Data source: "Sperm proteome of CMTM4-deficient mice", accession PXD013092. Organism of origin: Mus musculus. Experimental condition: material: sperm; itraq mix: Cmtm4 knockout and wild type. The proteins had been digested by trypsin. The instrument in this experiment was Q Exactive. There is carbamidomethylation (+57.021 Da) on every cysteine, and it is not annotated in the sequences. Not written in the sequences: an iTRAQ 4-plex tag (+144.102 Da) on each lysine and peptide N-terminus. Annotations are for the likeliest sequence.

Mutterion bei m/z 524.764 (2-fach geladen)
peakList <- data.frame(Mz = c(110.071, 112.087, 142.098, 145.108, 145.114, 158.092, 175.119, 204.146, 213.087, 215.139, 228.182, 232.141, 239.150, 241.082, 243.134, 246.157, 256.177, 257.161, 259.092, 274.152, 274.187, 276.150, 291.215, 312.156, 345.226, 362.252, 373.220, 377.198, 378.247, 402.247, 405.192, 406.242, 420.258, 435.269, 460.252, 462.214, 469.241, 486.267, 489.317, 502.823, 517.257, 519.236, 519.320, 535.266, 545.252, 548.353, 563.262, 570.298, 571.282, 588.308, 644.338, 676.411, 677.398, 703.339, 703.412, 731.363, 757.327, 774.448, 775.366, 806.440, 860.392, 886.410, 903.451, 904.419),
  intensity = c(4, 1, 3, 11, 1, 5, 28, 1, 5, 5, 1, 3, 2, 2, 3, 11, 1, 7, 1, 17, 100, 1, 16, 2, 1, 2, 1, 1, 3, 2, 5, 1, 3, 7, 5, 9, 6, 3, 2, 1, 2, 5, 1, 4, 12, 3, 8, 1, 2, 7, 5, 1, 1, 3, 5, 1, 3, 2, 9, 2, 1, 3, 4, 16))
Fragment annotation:
y1 +R 175.12
y2 +V 274.19
y4 +PD 486.27
y6 +GT 644.34
b1 +E 274.15
b2 +M 405.19
b3 +G 462.21
b4 +T 563.26
y1-NH3 158.09
y2-H2O 256.18
y2-NH3 257.16
y4-NH3 469.24
b4-H2O 545.25
b6-H2O 757.33
a1 246.16
a2 377.20
a4 535.27
internal PD 213.09
internal PDV 312.16
immonium R-NH3 112.09
intact tag 145.11
Leading candidate: EMGTPDVR (0.99)
Share of listed intensity explained: 63%; From protein: Large ribosomal subunit protein eL31 (Rpl31, P62900); Stretches of unproven order: P5-D6